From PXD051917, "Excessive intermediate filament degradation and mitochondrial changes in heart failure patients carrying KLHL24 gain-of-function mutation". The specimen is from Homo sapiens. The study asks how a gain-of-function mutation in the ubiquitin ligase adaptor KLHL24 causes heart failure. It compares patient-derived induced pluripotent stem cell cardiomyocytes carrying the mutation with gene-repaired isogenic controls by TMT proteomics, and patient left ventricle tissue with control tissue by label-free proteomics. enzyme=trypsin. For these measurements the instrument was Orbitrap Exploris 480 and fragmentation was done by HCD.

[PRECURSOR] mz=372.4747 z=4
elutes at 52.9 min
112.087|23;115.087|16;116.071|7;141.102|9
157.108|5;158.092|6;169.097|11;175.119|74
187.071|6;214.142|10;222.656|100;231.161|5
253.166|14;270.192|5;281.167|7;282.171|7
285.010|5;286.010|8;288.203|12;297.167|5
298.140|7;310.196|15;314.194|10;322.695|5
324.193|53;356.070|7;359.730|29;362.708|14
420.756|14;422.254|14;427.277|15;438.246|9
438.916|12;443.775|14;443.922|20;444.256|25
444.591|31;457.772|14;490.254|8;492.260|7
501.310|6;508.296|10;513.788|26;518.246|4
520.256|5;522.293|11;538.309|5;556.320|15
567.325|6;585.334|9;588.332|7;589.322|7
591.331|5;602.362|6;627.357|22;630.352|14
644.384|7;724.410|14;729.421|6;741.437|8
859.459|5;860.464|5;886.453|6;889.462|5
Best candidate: (+304.21)-RGEVPAELRR, very strong, 99%
Calculated monoisotopic mass: 1485.8700 Da
Error: -0.2 ppm
Bonds covered: 7 of 9
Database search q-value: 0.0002
Protein's organism: Homo sapiens
Neutral mass: 1485.870 Da
Order not shown by the fragments: G2-E3, L8-R9
Fragment matches:
112.087	R-NH3 immonium
141.102	internal-PA-CO
157.108	y1-H2O
158.092	y1-NH3
169.097	internal-PA
175.119	y1
187.071	internal-GE
214.142	y3-NH3++
222.656	y3++
231.161	b1++
270.192	internal-LR
298.140	internal-PAE
314.194	y2-NH3
322.695	y5++
324.193	b3++
362.708	y6-NH3++
420.756	y7++
422.254	b5++
427.277	y3-NH3
457.772	b6++
501.310	b2-NH3
513.788	y9++
522.293	b7++
556.320	y4-NH3
567.325	internal-PAELR
627.357	y5-NH3
630.352	b3-NH3
644.384	y5
724.410	y6-NH3
729.421	b4-NH3
741.437	y6